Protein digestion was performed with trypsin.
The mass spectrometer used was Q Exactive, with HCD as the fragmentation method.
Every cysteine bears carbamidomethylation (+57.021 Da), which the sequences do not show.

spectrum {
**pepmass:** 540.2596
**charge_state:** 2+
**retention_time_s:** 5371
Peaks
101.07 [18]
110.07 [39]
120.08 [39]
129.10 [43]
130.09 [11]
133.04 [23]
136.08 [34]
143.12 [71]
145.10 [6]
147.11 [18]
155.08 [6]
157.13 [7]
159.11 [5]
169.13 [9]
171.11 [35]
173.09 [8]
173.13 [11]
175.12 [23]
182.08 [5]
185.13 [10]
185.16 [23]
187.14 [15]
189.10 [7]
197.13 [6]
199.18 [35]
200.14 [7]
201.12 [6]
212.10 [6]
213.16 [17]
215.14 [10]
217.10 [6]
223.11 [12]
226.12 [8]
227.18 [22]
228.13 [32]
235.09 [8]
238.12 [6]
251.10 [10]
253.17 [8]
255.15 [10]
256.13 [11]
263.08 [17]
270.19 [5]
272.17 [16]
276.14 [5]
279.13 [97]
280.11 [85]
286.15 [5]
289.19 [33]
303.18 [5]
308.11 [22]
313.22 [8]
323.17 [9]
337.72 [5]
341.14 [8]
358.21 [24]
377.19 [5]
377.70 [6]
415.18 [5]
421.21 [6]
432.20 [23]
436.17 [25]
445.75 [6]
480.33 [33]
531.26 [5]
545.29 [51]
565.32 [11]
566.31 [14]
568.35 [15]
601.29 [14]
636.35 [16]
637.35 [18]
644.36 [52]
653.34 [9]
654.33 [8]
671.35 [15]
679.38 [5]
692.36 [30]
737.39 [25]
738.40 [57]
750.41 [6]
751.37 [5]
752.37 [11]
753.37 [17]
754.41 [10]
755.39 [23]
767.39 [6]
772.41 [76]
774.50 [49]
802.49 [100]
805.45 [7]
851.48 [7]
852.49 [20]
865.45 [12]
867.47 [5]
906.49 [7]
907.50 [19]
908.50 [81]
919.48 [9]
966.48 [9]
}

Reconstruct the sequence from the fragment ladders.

The precursor's neutral mass is 1078.505 Da, given m/z 540.2596 and charge 2+.

For the y series, read from the C-terminus and start from water plus a proton (19.018):
y1 175.12: +156.10 = R
y2 272.17: +97.05 = P
y3 432.20: +160.03 = C(+57.02)
y4 545.29: +113.09 = L/I
y5 644.36: +99.07 = V
y6 772.41: +128.05 = Q
y7 919.48: +147.07 = F
From the last y ion to the whole peptide (MH+): 160.03 = C(+57.02)

Reading the b ions from the N-terminus, with a proton (1.007) as the start:
b2 308.11: +307.10 = maybe C(+57.02) + F; order not shown
b3 436.17: +128.06 = Q

Matched to CFQVLCPR, 1078.505 Da calc. The masses do not tell L from I, so that choice is not read from the ladders.

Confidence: 0.99
Peaks accounted for:
ion	m/z
a2	280.11
y6	772.41
y5	644.36
y4	545.29
immonium F	120.08
b3	436.17
y1	175.12
a1	133.04
y3	432.20
y6-NH3	755.39
b2	308.11
immonium Q	101.07
y2	272.17
y2-NH3	255.15
y7	919.48
precursor-H2O^2	531.26
y3-NH3	415.18